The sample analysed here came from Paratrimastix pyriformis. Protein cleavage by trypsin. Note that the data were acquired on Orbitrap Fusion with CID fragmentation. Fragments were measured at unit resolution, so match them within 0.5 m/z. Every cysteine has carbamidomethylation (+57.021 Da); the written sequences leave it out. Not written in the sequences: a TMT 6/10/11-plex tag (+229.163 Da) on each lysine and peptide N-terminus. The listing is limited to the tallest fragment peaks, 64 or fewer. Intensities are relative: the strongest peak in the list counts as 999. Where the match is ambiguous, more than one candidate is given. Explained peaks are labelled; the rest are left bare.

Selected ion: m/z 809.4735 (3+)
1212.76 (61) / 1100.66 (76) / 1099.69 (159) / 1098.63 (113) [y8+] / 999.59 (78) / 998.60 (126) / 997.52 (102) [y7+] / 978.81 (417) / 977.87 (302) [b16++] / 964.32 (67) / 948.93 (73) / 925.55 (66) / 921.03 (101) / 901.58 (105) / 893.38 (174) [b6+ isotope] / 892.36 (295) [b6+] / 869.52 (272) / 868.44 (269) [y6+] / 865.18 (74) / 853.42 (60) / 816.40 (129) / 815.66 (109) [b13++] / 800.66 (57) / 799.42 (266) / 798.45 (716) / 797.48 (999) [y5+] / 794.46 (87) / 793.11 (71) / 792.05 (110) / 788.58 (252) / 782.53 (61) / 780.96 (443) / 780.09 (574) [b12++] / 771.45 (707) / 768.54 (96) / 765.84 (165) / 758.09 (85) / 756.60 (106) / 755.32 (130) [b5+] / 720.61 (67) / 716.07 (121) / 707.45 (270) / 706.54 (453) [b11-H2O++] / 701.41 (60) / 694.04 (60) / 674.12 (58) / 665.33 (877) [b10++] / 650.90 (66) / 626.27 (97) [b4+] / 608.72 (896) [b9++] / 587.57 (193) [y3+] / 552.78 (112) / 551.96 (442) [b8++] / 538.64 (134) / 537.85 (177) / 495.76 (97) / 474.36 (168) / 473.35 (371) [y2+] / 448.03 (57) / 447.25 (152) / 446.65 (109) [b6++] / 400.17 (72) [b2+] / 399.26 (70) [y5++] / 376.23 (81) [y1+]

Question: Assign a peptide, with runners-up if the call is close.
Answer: VAPEEHPILLTEAPLNPK [0.99]

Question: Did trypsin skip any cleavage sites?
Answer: No, none.

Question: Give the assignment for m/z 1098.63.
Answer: m/z 1098.63 represents y8+, namely the last 8 residues (TEAPLNPK), charge 1+.

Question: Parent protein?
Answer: Actin 2 (PAPYR_5869, A0ABQ8UGT6), residues 183 to 200.